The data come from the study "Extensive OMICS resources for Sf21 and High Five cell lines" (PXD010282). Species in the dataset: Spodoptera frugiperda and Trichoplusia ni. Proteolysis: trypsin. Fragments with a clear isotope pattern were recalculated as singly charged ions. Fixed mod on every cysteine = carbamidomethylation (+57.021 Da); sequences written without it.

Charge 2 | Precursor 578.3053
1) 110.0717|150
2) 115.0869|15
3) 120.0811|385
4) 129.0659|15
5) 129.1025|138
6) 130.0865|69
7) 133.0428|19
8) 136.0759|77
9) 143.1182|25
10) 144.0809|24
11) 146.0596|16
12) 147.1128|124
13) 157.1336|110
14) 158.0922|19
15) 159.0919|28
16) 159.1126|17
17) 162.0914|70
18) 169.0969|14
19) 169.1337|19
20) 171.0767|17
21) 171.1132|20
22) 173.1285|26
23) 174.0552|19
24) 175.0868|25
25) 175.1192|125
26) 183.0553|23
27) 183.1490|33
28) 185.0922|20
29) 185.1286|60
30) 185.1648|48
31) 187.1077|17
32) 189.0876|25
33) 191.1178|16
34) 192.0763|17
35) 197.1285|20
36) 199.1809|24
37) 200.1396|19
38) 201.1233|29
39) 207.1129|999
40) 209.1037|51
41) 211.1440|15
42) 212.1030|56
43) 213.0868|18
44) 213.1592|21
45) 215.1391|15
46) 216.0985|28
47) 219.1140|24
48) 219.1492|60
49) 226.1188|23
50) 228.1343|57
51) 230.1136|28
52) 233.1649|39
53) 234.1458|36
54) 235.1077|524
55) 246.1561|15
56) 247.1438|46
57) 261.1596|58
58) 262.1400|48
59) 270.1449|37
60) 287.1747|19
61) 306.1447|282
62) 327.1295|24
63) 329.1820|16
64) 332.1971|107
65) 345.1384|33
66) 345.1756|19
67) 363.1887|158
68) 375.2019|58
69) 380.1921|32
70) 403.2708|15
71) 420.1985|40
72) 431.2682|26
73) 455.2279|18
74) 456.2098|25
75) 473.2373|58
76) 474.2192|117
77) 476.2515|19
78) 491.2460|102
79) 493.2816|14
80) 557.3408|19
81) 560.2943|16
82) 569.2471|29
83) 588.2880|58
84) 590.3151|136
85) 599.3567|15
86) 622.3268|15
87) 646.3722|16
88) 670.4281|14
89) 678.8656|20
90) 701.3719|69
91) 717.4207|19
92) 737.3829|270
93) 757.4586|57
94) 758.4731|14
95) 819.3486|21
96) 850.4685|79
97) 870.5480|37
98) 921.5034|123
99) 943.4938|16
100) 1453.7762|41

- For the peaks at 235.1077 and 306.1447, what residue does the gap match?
  Gap of 71.0370 observed, consistent with residue mass 71.0371 for alanine (A).

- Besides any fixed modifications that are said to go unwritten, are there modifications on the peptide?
  No modification to report.

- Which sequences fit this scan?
  SFAIFVQTDK, 99%

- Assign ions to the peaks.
  207.1129 is a2; 235.1077 is b2; 120.0811 is imm(F); 306.1447 is b3; 737.3829 is y6; 363.1887 is y3; 129.1025 is y1-H2O; 590.3151 is y5; 147.1128 is y1; 921.5034 is y8; 474.2192 is y4-NH3; 157.1336 is int(AI-CO); 332.1971 is int(FAI); 491.2460 is y4; 850.4685 is y7; 130.0865 is y1-NH3; 185.1286 is int(AI); 219.1492 is int(FV-CO); 473.2373 is y4-H2O; 375.2019 is int(FVQ); 261.1596 is int(IF); 228.1343 is int(VQ); 212.1030 is int(QT-H2O); 262.1400 is y2; 247.1438 is int(FV); 233.1649 is int(IF-CO); 345.1384 is int(QTD); 230.1136 is int(QT); 431.2682 is int(AIFV); 327.1295 is int(QTD-H2O); 219.1140 is int(FA); 200.1396 is int(VQ-CO); 476.2515 is int(FVQT); 345.1756 is y3-H2O; 191.1178 is int(FA-CO); 329.1820 is int(VQT)

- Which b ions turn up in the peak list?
  b2 and b3.

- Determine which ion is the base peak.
  The ion observed at m/z 207.1129 is a2. It represents the first 2 residues (SF), charge 1+, minus CO.

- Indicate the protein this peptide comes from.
  TEP1-F (LOC118278831, A0A9R0DS59, Spodoptera frugiperda), residues 116 to 125; the same sequence is also encoded elsewhere (other genes: 1).